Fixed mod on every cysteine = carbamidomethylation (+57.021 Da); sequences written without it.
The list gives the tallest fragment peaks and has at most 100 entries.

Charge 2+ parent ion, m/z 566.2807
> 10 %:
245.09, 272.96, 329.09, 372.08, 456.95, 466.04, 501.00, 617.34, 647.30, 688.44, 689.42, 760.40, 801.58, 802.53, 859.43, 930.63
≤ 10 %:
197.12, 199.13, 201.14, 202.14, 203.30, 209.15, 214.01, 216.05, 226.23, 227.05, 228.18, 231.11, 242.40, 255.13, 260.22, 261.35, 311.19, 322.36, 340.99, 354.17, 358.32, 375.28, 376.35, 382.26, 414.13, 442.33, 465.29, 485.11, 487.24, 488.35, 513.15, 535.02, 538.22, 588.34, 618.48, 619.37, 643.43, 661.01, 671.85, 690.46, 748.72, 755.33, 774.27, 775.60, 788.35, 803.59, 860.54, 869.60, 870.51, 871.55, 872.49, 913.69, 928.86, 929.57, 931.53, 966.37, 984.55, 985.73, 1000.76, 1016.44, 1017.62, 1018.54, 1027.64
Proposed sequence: (+26)-VM(ox)VICENPK - 0.80; alternatively none of these - 0.20
Precursor neutral mass: 1130.547 Da
What each peak is: y2-NH3 = 227.05, a2 = 245.09, b2-H2O = 255.13, b2 = 272.96, b3-H2O = 354.17, y3 = 358.32, b3 = 372.08, y4 = 487.24, a5 = 617.34, y5 = 647.30, y6 = 760.40, b6 = 774.27, y7 = 859.43, y7 M+1 = 860.54

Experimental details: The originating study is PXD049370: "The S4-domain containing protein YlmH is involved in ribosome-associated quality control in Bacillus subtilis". The sample originates from Bacillus subtilis subsp. subtilis str. 168. The study looks for new ribosome rescue factors in Bacillus subtilis and identifies YlmH as a ribosome-associated quality control factor. Proteomics of anti-FLAG pull-downs (YlmH-FLAG, other tagged proteins and an untagged control) confirmed that YlmH co-purifies with 50S ribosomal subunit proteins. Experimental condition: strain: 168; material: cells; medium: LB; extract: anti-FLAG affinity pull-down, in-gel tryptic digest. The protease here was trypsin. Acquisition instrument: Q Exactive Plus. Expect fragment mass errors of up to 0.5 m/z.